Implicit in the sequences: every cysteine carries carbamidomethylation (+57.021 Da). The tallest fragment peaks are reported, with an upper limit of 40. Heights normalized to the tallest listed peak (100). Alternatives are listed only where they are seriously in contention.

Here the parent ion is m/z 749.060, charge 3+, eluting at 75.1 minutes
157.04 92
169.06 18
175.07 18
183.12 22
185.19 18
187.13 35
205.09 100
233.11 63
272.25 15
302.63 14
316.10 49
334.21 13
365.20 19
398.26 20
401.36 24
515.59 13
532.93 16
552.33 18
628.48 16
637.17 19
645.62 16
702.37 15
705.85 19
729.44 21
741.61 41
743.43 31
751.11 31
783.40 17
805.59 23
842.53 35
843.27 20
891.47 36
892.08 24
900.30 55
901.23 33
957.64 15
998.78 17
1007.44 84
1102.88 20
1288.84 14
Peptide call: TMTIDGQPIWNGTSDLIVRK
Confidence in the match: good
PTMs: none; Elemental formula: C98H161N27O31S; Calculated mass: 2244.1573 Da; Intensity explained: 44%; Cleavages seen: 8 of 19; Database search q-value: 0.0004; Precursor neutral mass: 2244.158 Da
Fragment matches: a2 = 205.09, b2 = 233.11, b3-H2O = 316.10, b3 = 334.21, y4 = 515.59, y5 = 628.48, b7-H2O = 729.44, y6 = 743.43, y15++ = 842.53, y16++ = 900.30, b9 = 957.64, y18++ = 1007.44, y11 = 1288.84

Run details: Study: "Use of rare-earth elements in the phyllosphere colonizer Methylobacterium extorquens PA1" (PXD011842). The biological material was derived from Methylorubrum extorquens PA1. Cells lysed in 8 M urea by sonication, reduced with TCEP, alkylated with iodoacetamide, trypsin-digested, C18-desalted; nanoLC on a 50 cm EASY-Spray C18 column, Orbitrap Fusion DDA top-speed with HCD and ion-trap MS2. Experimental condition: strain: PA1; material: bacterial cells. The digestion used trypsin. Instrument = Orbitrap Fusion; fragmentation = HCD. The fragment scans are low resolution (about ±0.5 m/z).